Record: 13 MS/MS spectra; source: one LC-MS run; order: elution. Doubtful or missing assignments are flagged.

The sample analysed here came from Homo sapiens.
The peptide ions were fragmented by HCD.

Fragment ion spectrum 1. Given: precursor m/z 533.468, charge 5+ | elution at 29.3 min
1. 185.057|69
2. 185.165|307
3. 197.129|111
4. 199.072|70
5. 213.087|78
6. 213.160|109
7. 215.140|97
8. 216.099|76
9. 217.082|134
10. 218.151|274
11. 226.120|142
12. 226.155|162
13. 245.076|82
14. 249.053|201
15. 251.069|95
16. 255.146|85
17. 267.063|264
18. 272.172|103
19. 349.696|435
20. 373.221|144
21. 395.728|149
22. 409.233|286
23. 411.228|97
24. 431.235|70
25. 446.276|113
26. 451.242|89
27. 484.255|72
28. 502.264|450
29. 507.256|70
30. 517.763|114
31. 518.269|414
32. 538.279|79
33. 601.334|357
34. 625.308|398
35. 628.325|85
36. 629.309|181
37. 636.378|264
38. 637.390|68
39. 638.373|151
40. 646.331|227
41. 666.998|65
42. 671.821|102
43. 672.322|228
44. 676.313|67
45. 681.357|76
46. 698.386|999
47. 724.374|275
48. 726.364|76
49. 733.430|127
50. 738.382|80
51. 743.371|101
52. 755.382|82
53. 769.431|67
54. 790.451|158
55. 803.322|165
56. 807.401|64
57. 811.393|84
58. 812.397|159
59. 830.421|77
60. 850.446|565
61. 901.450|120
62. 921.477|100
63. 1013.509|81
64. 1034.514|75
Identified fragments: y3 +YTK (411.228), y5 +PK (636.378), y6 +P (733.430), y7 +G (790.451), y7^2 (395.728), y9 +DE (1034.514), y9^2 (517.763), y19^3 (726.364), y21^3 +DK (807.401), y8-H2O^2 (451.242), a2 (216.099)
Peptide candidates:
- NEDKPKETKSEETLDEGPPKYTK [90%]
Formula: C114H183N29O44
Observed mass: 2662.304 Da

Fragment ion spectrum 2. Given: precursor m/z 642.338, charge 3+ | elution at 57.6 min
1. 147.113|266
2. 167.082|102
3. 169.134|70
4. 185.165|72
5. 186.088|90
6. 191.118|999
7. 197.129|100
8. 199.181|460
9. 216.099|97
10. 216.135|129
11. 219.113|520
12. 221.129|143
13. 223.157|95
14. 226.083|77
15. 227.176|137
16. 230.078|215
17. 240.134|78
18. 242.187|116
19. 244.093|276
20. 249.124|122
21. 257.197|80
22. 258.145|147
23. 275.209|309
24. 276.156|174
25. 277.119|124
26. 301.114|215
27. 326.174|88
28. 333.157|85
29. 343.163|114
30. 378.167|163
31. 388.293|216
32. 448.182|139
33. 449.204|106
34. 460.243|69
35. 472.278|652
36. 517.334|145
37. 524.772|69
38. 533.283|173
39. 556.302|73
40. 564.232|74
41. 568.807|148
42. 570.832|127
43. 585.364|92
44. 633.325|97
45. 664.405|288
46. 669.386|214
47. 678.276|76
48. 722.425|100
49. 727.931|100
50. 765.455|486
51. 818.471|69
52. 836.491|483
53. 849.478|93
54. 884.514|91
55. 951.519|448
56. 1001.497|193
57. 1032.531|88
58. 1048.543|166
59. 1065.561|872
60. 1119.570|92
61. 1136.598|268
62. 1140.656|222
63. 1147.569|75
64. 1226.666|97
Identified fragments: y1 +K (147.113), y2 +K (275.209), y3 +I (388.293), y4 +E (517.334), y5 +F (664.405), y6 +T (765.455), y7 +A (836.491), y8 +D (951.519), y9 +N (1065.561), y9^2 (533.283), y10 +A (1136.598), y10^2 (568.807), y2-H2O (257.197), y9-NH3 (1048.543), y9-NH3^2 (524.772), y10-NH3 (1119.570), a2 (185.165), VAS-H2O internal (240.134), VAS internal (258.145), AND internal (301.114), FAN internal (333.157), TFE internal (378.167), N[Deamidated]FAN internal (448.182), ATFE internal (449.204)
Peptide candidates:
- LVASRN[Deamidated]FANDATFEIKK [55%]
- LVASRNFANDATFEIKK isolated at M+1 [20%]
- LVASR[Deamidated]NFANDATFEIKK [10%]
Observed mass: 1923.992 Da

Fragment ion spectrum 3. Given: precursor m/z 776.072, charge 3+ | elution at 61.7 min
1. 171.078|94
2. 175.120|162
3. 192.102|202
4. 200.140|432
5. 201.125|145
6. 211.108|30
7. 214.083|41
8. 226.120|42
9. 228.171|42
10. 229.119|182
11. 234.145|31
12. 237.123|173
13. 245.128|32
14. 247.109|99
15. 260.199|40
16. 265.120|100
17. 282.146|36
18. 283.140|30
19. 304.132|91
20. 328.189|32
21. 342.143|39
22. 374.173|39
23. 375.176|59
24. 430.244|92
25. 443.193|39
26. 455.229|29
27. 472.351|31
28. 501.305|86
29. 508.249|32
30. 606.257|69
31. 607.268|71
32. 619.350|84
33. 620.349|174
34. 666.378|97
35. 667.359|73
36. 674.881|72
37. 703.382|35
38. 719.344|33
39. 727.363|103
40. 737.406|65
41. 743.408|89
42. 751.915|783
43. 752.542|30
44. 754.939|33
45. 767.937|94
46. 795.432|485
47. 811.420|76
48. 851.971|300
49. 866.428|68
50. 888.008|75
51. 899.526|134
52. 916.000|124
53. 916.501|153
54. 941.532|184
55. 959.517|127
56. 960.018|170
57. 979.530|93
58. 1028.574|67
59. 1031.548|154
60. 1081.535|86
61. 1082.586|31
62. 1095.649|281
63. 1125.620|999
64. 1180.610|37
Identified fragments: y1 +R (175.120), y4 +PAS (430.244), y13^2 (674.881), y14^2 +G (703.382), y15^2 +P (751.915), y16^2 +S (795.432), y17^2 +L (851.971), y19^2 +GA (916.000), y20^2 +S (959.517), y22^2 +GS (1031.548), b2 +YT (265.120), y2-NH3 (245.128), y6-NH3 (666.378), y7-NH3 (737.406), y15-NH3^2 (743.408), b2-H2O (247.109), b3-H2O (304.132), b7-H2O (606.257), b8-H2O (719.344), a2 (237.123), GPQ internal (283.140), y19^2 iso1 (916.501), y20^2 iso1 (960.018)
Peptide candidates:
- YTGSSGALSPGGPQAQIAPRPASR [90%]
Formula: C99H160N32O33
Observed mass: 2325.194 Da

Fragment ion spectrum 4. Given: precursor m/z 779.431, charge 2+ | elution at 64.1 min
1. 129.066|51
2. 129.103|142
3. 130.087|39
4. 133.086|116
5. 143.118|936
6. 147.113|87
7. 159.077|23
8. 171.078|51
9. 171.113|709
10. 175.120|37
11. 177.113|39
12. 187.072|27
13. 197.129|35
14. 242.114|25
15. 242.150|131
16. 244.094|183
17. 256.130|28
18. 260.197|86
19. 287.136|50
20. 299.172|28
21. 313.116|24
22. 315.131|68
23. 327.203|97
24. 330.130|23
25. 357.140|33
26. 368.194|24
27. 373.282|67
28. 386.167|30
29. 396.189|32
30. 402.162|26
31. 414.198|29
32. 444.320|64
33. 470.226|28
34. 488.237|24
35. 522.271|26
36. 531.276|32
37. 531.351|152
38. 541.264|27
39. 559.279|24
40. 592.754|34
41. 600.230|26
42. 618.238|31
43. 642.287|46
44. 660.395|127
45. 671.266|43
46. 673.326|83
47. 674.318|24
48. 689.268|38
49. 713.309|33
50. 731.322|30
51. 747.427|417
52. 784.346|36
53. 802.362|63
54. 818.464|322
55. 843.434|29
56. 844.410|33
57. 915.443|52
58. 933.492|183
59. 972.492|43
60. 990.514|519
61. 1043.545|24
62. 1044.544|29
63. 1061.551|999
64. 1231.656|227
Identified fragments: y1 +K (147.113), y2 +L (260.197), y3 +L (373.282), y4 +A (444.320), y5 +S (531.351), y6 +E (660.395), y7 +S (747.427), y8 +A (818.464), y9 +D (933.492), y10 +G (990.514), y11 +A (1061.551), y11^2 (531.276), y13 +AV (1231.656), b1 +[Acetyl]-K (171.113), y1-H2O (129.103), y1-NH3 (130.087), y11-H2O (1043.545), y11-H2O^2 (522.271), a1 (143.118), AG internal (129.066), AS internal (159.077), DA internal (187.072), AVA internal (242.150), AGD internal (244.094), AVAG internal (299.172), AGDA internal (315.131), y11-H2O iso1 (1044.544)
Peptide candidates:
- [Acetyl]-KRAVAGDASESALLK [90%]
Formula: C66H116N20O23
Observed mass: 1556.847 Da

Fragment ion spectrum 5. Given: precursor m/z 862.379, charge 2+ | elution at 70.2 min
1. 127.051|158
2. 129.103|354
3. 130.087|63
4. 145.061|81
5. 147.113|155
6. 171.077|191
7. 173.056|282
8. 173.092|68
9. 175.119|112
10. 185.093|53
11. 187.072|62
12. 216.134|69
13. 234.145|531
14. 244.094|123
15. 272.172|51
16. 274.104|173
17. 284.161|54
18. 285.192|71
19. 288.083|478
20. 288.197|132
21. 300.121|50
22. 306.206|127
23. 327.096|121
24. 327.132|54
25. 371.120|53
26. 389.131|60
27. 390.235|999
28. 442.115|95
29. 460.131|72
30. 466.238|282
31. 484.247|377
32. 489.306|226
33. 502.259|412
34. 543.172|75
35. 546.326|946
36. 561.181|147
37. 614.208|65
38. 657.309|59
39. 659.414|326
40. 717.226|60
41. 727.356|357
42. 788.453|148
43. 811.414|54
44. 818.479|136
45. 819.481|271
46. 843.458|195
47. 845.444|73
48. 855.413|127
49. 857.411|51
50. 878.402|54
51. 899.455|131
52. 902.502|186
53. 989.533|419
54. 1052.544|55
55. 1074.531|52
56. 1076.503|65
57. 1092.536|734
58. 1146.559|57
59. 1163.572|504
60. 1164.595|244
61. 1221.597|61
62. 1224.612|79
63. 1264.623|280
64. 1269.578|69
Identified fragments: y1 +K (147.113), y2 +S (234.145), y4 +GV (390.235), y5 +V (489.306), y6 +G (546.326), y7 +I (659.414), y8 +E (788.453), y9 +N (902.502), y10 +S (989.533), b3 +DN[Deamidated]G (288.083), y1-H2O (129.103), y1-NH3 (130.087), y2-H2O (216.134), GDT internal (274.104), N[Deamidated]GDT internal (389.131)
Peptide candidates:
- DN[Deamidated]GDTAC[Carbamidomethyl]SNEIGVGVSK [90%]
- DN[Deamidated]GTDAC[Carbamidomethyl]SNEIGVGVSK [5%]
Formula: C67H110N20O31S
Observed mass: 1722.743 Da

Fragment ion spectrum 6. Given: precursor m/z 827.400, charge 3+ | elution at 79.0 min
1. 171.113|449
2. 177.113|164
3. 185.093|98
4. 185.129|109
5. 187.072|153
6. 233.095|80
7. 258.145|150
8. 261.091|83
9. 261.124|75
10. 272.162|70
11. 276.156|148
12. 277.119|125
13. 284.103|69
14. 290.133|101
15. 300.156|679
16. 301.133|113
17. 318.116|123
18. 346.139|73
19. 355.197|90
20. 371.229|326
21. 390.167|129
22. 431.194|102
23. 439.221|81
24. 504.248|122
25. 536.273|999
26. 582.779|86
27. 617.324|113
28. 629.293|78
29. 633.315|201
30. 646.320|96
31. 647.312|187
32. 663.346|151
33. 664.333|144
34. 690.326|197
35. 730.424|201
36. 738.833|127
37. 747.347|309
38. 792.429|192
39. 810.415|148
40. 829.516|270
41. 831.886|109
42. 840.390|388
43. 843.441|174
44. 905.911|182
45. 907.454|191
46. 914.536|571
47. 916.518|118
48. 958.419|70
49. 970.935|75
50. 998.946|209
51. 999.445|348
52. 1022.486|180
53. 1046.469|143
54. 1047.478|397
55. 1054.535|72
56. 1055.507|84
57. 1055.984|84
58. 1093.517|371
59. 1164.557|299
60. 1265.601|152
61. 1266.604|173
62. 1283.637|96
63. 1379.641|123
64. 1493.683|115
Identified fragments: y2 +EK (276.156), y3 +Y (439.221), y4 +P (536.273), y5 +Q (664.333), y6 +K (792.429), y7 +D (907.454), y8 +D (1022.486), y9 +A (1093.517), y10 +A (1164.557), y10^2 (582.779), y11 +T (1265.601), y11^2 (633.315), y12 +N (1379.641), y12^2 (690.326), y13 +N (1493.683), y13^2 (747.347), y14^2 +W (840.390), y15^2 +M (905.911), y17^2 +GE (998.946), y2-H2O (258.145), y5-H2O (646.320), y5-NH3 (647.312), y13-NH3^2 (738.833), y14-NH3^2 (831.886), y18-H2O^2 (1046.469), LG internal (171.113), GE internal (187.072), EM-CO internal (233.095), EM internal (261.091), PY internal (261.124), LGE internal (300.156), WN internal (301.133), PYE internal (390.167), LGEM internal (431.194), y17^2 iso1 (999.445), y11 iso1 (1266.604)
Peptide candidates:
- [Carbamyl]-AKKLGEMWNNTAADDKQPYEK [98%]
Formula: C107H166N30O36S
Observed mass: 2479.178 Da

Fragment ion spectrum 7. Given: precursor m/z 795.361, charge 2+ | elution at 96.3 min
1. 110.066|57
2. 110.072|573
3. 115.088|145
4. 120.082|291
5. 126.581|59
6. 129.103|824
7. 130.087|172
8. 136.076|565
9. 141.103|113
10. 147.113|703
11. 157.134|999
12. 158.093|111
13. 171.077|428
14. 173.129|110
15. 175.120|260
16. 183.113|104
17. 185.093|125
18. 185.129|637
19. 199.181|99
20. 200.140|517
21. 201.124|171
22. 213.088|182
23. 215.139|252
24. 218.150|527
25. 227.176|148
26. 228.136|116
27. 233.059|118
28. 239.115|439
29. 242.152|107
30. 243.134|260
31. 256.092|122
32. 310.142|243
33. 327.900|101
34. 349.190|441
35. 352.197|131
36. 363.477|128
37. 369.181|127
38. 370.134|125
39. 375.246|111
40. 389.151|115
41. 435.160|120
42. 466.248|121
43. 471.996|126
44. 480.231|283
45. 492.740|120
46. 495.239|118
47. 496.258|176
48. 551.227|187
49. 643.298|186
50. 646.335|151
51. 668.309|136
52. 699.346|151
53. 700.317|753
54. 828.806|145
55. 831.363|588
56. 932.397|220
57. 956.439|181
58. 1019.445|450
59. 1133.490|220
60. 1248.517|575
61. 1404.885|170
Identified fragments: y1 +K (147.113), y2 +A (218.150), y3 +M (349.190), y4 +M (480.231), y5 +Y (643.298), y6 +G (700.317), y7 +M (831.363), y8 +T (932.397), y9 +S (1019.445), y10 +N (1133.490), y11 +D (1248.517), b2 +AL (185.129), y1-H2O (129.103), y1-NH3 (130.087), y2-H2O (200.140), y2-NH3 (201.124), a2 (157.134), imm(Y) (136.076)
Peptide candidates:
- ALR[Deamidated]DNSTMGYMMAK [98%]
Formula: C65H108N18O22S3
Observed mass: 1588.707 Da

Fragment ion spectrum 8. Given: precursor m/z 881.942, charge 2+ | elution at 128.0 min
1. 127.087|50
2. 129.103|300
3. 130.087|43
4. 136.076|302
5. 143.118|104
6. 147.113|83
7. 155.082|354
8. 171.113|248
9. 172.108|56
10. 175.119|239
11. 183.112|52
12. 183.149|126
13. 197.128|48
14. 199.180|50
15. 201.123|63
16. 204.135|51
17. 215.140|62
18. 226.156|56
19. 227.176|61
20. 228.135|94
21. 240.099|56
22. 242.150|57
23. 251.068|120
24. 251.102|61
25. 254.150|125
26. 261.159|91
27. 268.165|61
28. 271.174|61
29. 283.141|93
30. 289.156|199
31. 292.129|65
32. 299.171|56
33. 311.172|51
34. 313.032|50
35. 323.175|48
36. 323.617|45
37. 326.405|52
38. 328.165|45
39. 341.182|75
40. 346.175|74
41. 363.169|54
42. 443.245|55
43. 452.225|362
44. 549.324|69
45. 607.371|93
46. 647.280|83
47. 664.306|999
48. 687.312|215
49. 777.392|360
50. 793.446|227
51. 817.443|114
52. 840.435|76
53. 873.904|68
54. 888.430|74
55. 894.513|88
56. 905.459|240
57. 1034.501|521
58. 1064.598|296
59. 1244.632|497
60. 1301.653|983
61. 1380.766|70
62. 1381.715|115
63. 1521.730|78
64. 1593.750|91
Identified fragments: y1 +R (175.119), y3 +YN (452.225), y5 +PD (664.306), y6 +L (777.392), y7 +Q (905.459), y8 +E (1034.501), y10 +PI (1244.632), y11 +G (1301.653), y13 +GY (1521.730), b2 +AV (171.113), b3 +A (242.150), b4 +G (299.171), y5-NH3 (647.280), y7-NH3 (888.430), b9-H2O (840.435), a2 (143.118), GP-CO internal (127.087), GP internal (155.082), VAG internal (228.135), GPI internal (268.165), AGY internal (292.129), imm(Y) (136.076)
Peptide candidates:
- AVAGYGPIEQLPDYNR [99%]
Formula: C79H119N21O25
Observed mass: 1761.869 Da

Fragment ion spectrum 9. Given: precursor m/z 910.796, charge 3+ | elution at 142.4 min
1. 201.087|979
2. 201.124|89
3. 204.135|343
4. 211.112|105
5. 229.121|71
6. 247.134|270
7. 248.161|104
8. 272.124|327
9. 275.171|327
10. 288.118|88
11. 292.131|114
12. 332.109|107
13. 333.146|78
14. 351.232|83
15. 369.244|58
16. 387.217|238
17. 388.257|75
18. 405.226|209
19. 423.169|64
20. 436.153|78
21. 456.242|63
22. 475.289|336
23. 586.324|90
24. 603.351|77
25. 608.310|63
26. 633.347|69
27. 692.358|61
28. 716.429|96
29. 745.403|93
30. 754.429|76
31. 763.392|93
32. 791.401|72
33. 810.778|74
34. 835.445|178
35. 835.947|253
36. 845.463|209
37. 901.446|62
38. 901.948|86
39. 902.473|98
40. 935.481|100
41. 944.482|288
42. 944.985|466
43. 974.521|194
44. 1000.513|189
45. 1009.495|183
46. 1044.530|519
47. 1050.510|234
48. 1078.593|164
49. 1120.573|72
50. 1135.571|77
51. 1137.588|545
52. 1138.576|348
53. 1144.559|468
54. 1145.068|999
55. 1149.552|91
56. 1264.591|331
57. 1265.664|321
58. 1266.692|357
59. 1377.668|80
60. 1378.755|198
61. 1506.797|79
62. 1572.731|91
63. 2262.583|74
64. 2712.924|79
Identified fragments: y2 +GK (204.135), y3 +A (275.171), y4 +L (388.257), y5 +S (475.289), y6 +Q (603.351), y7 +L (716.429), y8 +E (845.463), y9 +E (974.521), y10 +Y (1137.588), y11 +K (1265.664), y11^2 (633.347), y12 +I (1378.755), y13 +Q (1506.797), y14^2 +Y (835.445), y16^2 +SM (944.482), y18^2 +AE (1044.530), y20^2 +AE (1144.559), y6-NH3 (586.324), y10-NH3 (1120.573), y13-NH3^2 (745.403), y16-H2O^2 (935.481), y20-H2O^2 (1135.571), AEA internal (272.124), AES internal (288.118), MYQ internal (423.169), y14^2 iso1 (835.947), y16^2 iso1 (944.985), y20^2 iso1 (1145.068)
Peptide candidates:
- [Carbamyl]-RSRAEAESMYQIKYEELQSLAGK [99%]
Formula: C116H188N34O40S
Observed mass: 2729.366 Da

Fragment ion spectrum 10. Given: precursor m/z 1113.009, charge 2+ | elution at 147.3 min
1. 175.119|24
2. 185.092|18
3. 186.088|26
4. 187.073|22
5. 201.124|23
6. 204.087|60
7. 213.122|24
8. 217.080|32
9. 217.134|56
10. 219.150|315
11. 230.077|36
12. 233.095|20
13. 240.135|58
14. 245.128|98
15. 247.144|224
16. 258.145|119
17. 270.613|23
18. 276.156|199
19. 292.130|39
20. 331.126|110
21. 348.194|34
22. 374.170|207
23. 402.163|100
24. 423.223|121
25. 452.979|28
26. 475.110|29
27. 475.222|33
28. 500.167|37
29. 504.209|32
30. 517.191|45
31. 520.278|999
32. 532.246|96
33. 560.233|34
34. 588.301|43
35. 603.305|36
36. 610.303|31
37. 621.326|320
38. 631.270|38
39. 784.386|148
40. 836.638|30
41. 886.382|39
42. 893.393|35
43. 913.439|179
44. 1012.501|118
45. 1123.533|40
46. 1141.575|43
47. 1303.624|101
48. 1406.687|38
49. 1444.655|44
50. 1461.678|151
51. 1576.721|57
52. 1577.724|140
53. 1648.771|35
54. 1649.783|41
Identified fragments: y2 +EK (276.156), y3 +F (423.223), y4 +P (520.278), y5 +T (621.326), y6 +Y (784.386), y7 +E (913.439), y8 +V (1012.501), y10 +YQ (1303.624), y13 +DGT (1576.721), b2 +FV (247.144), b3 +T (348.194), y2-H2O (258.145), y9-NH3 (1123.533), y12-NH3 (1444.655), b5-NH3 (560.233), b6-NH3 (631.270), a2 (219.150), NA internal (186.088), AD internal (187.073), VT internal (201.124), TD internal (217.080), PF-CO internal (217.134), DN internal (230.077), PF internal (245.128), YQ internal (292.130), TDN internal (331.126), PFE internal (374.170), TDNA internal (402.163), TPFE internal (475.222), y13 iso1 (1577.724)
Peptide candidates:
- FVTDNADGTYQVEYTPFEK isolated at M+1 [80%]
- FVTDN[Deamidated]ADGTYQVEYTPFEK [5%]
Observed mass: 2224.003 Da (M+1 peak)

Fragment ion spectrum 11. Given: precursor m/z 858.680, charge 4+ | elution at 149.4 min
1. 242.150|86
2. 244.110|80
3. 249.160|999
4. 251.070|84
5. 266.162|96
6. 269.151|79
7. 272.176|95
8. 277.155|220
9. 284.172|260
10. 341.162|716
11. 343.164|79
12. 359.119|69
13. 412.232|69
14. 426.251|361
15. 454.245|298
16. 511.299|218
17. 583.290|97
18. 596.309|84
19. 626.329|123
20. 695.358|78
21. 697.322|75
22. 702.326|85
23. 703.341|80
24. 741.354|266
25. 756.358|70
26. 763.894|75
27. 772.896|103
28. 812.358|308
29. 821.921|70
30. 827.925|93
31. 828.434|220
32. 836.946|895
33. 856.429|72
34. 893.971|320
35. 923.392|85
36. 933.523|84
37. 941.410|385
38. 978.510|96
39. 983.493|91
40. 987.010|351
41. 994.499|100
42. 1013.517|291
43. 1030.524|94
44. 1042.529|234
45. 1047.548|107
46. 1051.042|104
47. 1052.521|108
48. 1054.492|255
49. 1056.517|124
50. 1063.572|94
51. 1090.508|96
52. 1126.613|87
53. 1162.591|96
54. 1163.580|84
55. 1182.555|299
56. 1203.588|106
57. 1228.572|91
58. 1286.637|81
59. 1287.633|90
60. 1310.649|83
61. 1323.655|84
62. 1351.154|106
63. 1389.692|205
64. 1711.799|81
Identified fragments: y2 +HK (284.172), y3 +Q (412.232), y4 +V (511.299), y5 +D (626.329), y6 +D (741.354), y8 +NK (983.493), y14^2 (836.946), y15^2 +N (893.971), y15^3 (596.309), y16^2 +W (987.010), y17^2 +Q (1051.042), y21^2 (1286.637), y22^2 +E (1351.154), b2 +YI (277.155), y2-H2O (266.162), y14-NH3^2 (828.434), y17-NH3^2 (1042.529), y19-NH3^2 (1163.580), a2 (249.160), IQ internal (242.150), GW internal (244.110), PGW internal (341.162), DVQ internal (343.164), END internal (359.119), IPGW internal (454.245), PGWIE internal (583.290)
Peptide candidates:
- YIPGWIENDEIQWNPPRPEINKDDVQHK isolated at M+1 [90%]
Formula: C155H228N42O47
Observed mass: 3430.691 Da (M+1 peak)

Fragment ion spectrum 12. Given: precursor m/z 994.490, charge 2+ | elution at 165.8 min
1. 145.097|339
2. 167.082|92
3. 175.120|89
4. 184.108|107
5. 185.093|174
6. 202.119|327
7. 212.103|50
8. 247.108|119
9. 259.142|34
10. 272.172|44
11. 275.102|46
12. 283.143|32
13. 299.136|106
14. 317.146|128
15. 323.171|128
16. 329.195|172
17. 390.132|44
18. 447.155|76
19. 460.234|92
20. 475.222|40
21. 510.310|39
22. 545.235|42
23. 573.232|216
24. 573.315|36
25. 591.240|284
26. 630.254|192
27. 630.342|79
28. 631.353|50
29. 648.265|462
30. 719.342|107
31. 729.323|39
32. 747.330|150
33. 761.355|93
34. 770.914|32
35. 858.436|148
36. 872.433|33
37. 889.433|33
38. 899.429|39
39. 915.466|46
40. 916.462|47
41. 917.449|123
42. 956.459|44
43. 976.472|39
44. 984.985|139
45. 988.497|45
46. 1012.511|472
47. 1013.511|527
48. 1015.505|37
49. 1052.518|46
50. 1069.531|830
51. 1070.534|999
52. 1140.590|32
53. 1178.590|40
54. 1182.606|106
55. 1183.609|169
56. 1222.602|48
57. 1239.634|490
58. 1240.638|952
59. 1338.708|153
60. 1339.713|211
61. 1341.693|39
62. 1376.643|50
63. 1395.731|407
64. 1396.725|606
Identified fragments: y1 +R (175.120), y2 +P (272.172), y3 +G (329.195), y4 +M (460.234), y5 +L (573.315), y6 +G (630.342), y8 +PM (858.436), y9 +G (915.466), y10 +P (1012.511), y11 +G (1069.531), y12 +L (1182.606), y13 +G (1239.634), y14 +V (1338.708), y15 +G (1395.731), b10 (976.472), y11-NH3 (1052.518), y13-NH3 (1222.602), b2-H2O (275.102), b3-H2O (390.132), b4-H2O (447.155), GPG internal (212.103), y9 iso1 (916.462), y10 iso1 (1013.511), y11 iso1 (1070.534), y14 iso1 (1339.713), y15 iso1 (1396.725)
Peptide candidates:
- Q[Deamidated]YDGKGVGLGPGPMGLMGPR [98%]
Formula: C86H138N24O26S2
Observed mass: 1986.965 Da

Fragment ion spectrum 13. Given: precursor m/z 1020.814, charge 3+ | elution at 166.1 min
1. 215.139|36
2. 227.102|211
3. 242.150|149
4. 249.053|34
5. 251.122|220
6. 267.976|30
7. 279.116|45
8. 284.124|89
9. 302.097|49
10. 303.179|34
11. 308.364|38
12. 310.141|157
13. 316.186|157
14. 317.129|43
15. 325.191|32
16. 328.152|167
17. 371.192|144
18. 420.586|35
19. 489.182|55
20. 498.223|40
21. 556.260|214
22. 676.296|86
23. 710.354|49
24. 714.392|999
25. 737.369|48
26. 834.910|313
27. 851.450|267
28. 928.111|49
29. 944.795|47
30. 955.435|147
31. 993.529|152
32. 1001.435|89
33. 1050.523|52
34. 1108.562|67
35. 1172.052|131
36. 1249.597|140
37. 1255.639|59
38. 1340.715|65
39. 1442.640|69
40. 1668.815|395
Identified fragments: y2 +QR (303.179), y6 (714.392), y7 +H (851.450), y9 +AA (993.529), y10 +D (1108.562), y11 +F (1255.639), y15 (1668.815), y15^2 (834.910), y25^3 (928.111), b2 +MF (279.116), a2 (251.122), TL internal (215.139), PE internal (227.102), QI internal (242.150), DEG internal (302.097), PET-H2O internal (310.141), GMQ internal (317.129), PET internal (328.152), PETLD internal (556.260), PSTQFD internal (676.296)
Peptide candidates:
- MFPETLDEGMQIPSTQFDAAHPTNVQR [90%]
Formula: C132H202N36O44S2
Observed mass: 3059.420 Da